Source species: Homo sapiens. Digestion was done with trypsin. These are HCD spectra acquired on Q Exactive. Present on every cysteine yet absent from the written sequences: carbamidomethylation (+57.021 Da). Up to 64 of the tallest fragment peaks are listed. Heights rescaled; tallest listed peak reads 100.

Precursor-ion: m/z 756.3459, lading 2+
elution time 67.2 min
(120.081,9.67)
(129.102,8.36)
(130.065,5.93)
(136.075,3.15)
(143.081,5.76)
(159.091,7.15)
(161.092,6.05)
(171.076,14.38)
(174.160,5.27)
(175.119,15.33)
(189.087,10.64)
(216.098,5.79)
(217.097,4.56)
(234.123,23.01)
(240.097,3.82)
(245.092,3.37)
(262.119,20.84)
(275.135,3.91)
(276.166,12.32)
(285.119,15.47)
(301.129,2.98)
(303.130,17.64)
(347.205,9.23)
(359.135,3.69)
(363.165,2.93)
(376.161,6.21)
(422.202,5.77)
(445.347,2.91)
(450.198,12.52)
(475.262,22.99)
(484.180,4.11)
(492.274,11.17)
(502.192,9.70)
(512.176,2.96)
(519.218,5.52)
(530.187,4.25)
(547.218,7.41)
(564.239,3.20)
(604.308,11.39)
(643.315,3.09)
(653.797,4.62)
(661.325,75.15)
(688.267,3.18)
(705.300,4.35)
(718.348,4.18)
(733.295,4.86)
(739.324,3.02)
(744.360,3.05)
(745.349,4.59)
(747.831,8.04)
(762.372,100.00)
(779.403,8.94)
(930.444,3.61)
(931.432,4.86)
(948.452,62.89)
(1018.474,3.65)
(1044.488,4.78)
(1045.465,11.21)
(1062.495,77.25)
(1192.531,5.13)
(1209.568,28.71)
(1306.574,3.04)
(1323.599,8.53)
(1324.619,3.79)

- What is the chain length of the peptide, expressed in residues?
  The peptide has 13 residues.

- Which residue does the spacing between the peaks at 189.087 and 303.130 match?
  With a residue mass of 114.043, asparagine (N) matches the gap of 114.043.

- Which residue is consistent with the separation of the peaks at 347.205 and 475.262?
  gap=128.057; residue=glutamine (Q); residue mass=128.059

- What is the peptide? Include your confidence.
  STNFNWTGEQATR
Confidence: high, 99%

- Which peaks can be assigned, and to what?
  175.12  y1 +R
276.17  y2 +T
347.21  y3 +A
475.26  y4 +Q
604.31  y5 +E
661.33  y6 +G
762.37  y7 +T
948.45  y8 +W
1062.50  y9 +N
1209.57  y10 +F
1323.60  y11 +N
189.09  b2 +ST
303.13  b3 +N
450.20  b4 +F
564.24  b5 +N
643.32  y6-H2O
744.36  y7-H2O
745.35  y7-NH3
930.44  y8-H2O
931.43  y8-NH3
1044.49  y9-H2O
1045.47  y9-NH3
1192.53  y10-NH3
1306.57  y11-NH3
653.80  y11-NH3^2+
171.08  b2-H2O
285.12  b3-H2O
547.22  b5-NH3
733.30  b6-NH3
161.09  a2
275.14  a3
422.20  a4
747.83  p-NH3^2+
216.10  int. TN
234.12  int. NF-CO
262.12  int. NF
301.13  int. NW
363.17  int. TNF
376.16  int. NFN
120.08  immonium F
159.09  immonium W

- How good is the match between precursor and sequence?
  Calculated m/z 756.3473 implies an error of -1.9 ppm.